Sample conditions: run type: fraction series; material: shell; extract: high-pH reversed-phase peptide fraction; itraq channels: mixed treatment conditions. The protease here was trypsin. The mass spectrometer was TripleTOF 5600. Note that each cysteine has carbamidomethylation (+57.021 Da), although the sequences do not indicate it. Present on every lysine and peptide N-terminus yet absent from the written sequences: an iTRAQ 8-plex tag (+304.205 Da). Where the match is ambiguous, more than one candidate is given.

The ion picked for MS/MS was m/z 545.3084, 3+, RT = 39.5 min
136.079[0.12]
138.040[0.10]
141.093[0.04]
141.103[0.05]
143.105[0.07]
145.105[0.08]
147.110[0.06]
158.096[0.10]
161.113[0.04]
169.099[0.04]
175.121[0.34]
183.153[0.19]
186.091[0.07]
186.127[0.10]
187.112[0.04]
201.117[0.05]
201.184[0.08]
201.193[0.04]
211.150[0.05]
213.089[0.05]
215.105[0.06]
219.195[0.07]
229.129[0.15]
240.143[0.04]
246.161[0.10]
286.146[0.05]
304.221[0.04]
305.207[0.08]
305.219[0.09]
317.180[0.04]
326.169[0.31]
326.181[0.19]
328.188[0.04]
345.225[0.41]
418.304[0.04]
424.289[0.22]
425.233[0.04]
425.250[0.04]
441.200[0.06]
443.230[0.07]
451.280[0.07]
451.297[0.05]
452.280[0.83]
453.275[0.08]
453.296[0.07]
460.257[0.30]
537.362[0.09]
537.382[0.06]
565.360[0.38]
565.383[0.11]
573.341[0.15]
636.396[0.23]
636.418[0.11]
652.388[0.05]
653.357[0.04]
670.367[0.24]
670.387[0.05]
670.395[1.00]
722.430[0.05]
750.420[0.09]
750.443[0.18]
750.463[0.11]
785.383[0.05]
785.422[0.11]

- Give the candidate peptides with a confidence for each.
  FLANVDPIDVAR
Est. probability: 99%
Next best: none

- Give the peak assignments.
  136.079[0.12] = unknown
138.040[0.10] = unknown
141.093[0.04] = unknown
141.103[0.05] = unknown
143.105[0.07] = unknown
145.105[0.08] = unknown
147.110[0.06] = unknown
158.096[0.10] = y1-NH3
161.113[0.04] = unknown
169.099[0.04] = unknown
175.121[0.34] = y1
183.153[0.19] = unknown
186.091[0.07] = unknown
186.127[0.10] = unknown
187.112[0.04] = unknown
201.117[0.05] = unknown
201.184[0.08] = unknown
201.193[0.04] = unknown
211.150[0.05] = unknown
213.089[0.05] = int(DP)
215.105[0.06] = unknown
219.195[0.07] = unknown
229.129[0.15] = y2-NH3
240.143[0.04] = unknown
246.161[0.10] = unknown
286.146[0.05] = unknown
304.221[0.04] = unknown
305.207[0.08] = unknown
305.219[0.09] = unknown
317.180[0.04] = unknown
326.169[0.31] = int(DPI)
326.181[0.19] = unknown
328.188[0.04] = int(IDV)
345.225[0.41] = y3
418.304[0.04] = unknown
424.289[0.22] = a1
425.233[0.04] = unknown
425.250[0.04] = unknown
441.200[0.06] = int(DPID)
443.230[0.07] = y4-NH3
451.280[0.07] = unknown
451.297[0.05] = unknown
452.280[0.83] = b1
453.275[0.08] = unknown
453.296[0.07] = unknown
460.257[0.30] = y4
537.362[0.09] = a2
537.382[0.06] = unknown
565.360[0.38] = b2
565.383[0.11] = unknown
573.341[0.15] = y5
636.396[0.23] = b3
636.418[0.11] = unknown
652.388[0.05] = y6-H2O
653.357[0.04] = y6-NH3
670.367[0.24] = unknown
670.387[0.05] = y6
670.395[1.00] = unknown
722.430[0.05] = unknown
750.420[0.09] = unknown
750.443[0.18] = b4
750.463[0.11] = unknown
785.383[0.05] = unknown
785.422[0.11] = y7

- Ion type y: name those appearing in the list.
  y1, y3, y4, y5, y6 and y7.

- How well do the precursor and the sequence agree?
  m/z calculated: 545.3120. Resulting error: -6.6 ppm.